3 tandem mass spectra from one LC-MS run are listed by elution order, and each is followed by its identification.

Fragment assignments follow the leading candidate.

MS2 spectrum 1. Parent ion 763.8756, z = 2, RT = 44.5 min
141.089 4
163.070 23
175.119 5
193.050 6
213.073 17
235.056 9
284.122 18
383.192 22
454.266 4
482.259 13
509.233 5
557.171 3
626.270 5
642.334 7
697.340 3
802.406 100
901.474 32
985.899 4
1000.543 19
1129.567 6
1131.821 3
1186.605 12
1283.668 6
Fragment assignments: y8+ = 802.406, y9+ = 901.474, int(PGEV) = 383.192, y10+ = 1000.543, int(DAP) = 284.122, int(PGEVV) = 482.259, y12+ = 1186.605, y13++ = 642.334, y13+ = 1283.668, b7+ = 626.270, y1+ = 175.119
Possible identities:
#1 GDAPGEVVPSGESGLR	good
Error: -0.4 ppm | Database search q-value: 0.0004 | Species: Homo sapiens | Specificity: one end was not made by the enzyme | Order not fixed by the main ion series: G1-A3, G5-E6, P9-L15

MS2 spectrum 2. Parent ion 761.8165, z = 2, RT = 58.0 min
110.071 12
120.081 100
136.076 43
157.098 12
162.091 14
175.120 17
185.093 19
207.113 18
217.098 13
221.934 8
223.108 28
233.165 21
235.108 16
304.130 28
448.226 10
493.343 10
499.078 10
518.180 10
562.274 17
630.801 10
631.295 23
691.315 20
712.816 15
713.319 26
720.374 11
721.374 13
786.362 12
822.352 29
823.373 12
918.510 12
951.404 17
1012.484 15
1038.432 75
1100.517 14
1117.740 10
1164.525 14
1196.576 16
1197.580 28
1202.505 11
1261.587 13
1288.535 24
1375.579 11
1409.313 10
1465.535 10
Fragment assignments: Imm-F = 120.081, y8+ = 1038.432, Imm-Y = 136.076, y6+ = 822.352, b3-H2O+ = 304.130, y10+ = 1288.535, y5+ = 691.315, a2+ = 207.113, y7+ = 951.404, y1+ = 175.120, y4+ = 562.274, b2+ = 235.108, b2-H2O+ = 217.098, y11+ = 1375.579, y3+ = 448.226
Possible identities:
#1 FSSYSQ[+0.9840]MENWSR	firm
Error: -0.7 ppm | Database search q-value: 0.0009 | Species: Homo sapiens | Order not fixed by the main ion series: S3-Y4, W10-S11

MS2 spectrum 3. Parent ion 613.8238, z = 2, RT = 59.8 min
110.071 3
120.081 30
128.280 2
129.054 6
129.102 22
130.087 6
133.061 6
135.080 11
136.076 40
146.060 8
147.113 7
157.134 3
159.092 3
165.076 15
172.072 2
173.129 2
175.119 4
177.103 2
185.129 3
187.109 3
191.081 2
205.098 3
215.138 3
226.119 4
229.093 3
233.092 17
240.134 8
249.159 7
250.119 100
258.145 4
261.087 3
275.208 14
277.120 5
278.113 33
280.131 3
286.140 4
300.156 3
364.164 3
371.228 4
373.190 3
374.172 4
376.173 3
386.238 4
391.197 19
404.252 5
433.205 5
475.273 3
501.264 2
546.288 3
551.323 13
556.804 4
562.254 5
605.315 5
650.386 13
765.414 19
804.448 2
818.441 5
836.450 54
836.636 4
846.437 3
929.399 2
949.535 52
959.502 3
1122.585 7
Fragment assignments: a2+ = 250.119, y7+ = 836.450, y8+ = 949.535, Imm-Y = 136.076, b2+ = 278.113, Imm-F = 120.081, y1-H2O+ = 129.102, y6+ = 765.414, b3+ = 391.197, y2+ = 275.208, y4+ = 551.323, y5+ = 650.386, int(EK-H2O) = 240.134, y1+ = 147.113, y1-NH3+ = 130.087, int(ADVF) = 433.205, y3+ = 404.252, int(FE) = 277.120, precursor-NH3++ = 605.315, y7-H2O+ = 818.441, y3-H2O+ = 386.238, int(ADV) = 286.140, y9++ = 556.804, b3-NH3+ = 374.172, int(EK) = 258.145, y8++ = 475.273, b3-H2O+ = 373.190, int(LAD) = 300.156, b2-NH3+ = 261.087, int(LA) = 185.129, int(LA-CO) = 157.134
Possible identities:
#1 NYLADVFEKK	firm
Error: -1.0 ppm | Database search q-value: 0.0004 | Species: Homo sapiens | Specificity: one end was not made by the enzyme | Order not fixed by the main ion series: none

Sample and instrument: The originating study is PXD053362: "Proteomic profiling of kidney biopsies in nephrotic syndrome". The sample was prepared from Homo sapiens. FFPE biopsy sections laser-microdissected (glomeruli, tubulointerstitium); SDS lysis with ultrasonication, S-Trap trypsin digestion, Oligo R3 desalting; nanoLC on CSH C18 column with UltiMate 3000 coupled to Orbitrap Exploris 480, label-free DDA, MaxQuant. Conditions of this sample: material: laser-microdissected kidney biopsy tissue (FFPE); clinical group: idiopathic nephrotic syndrome. The enzyme used for digestion was trypsin. Instrument = Orbitrap Exploris 480; fragmentation = HCD.